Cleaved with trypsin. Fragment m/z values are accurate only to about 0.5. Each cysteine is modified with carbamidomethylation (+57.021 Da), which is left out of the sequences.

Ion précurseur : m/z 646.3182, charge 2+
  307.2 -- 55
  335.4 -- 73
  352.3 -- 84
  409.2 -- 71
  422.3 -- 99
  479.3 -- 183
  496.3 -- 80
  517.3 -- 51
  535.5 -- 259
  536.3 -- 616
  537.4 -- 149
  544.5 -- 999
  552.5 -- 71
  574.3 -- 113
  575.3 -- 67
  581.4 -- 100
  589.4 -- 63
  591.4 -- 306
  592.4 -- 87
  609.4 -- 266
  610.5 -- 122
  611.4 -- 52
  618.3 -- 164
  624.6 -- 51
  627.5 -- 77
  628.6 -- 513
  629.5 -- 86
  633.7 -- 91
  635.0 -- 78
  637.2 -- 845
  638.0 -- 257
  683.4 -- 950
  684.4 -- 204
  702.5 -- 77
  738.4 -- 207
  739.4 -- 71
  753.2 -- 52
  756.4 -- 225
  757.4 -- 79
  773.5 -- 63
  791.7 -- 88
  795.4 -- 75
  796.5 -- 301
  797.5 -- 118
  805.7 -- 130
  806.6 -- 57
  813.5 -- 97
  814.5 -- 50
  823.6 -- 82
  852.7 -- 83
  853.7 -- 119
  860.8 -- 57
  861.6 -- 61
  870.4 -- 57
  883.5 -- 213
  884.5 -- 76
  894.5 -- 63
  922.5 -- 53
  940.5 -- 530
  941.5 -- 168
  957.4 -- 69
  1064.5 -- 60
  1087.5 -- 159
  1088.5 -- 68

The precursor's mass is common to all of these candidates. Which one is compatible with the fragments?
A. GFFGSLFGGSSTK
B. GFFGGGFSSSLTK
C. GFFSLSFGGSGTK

Which one? A, GFFGSLFGGSSTK. Counting the matched b and y ions gives 19 for A, 9 for B and 7 for C.

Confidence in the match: 0.99
Assignments: 335.4 is y3, 352.3 is b3, 409.2 is b4, 422.3 is y4, 479.3 is y5, 496.3 is b5, 535.5 is y11-H2O 2+, 536.3 is y6, 537.4 is y6 isotope, 544.5 is y11 2+, 591.4 is b6-H2O, 592.4 is b6-H2O isotope, 609.4 is b6, 610.5 is b6 isotope, 637.2 is prec-H2O 2+, 683.4 is y7, 684.4 is y7 isotope, 738.4 is b7-H2O, 739.4 is b7-H2O isotope, 756.4 is b7, 757.4 is b7 isotope, 795.4 is b8-H2O, 796.5 is y8, 797.5 is y8 isotope, 813.5 is b8, 814.5 is b8 isotope, 870.4 is b9, 883.5 is y9, 884.5 is y9 isotope, 922.5 is y10-H2O, 940.5 is y10, 941.5 is y10 isotope, 957.4 is b10, 1087.5 is y11, 1088.5 is y11 isotope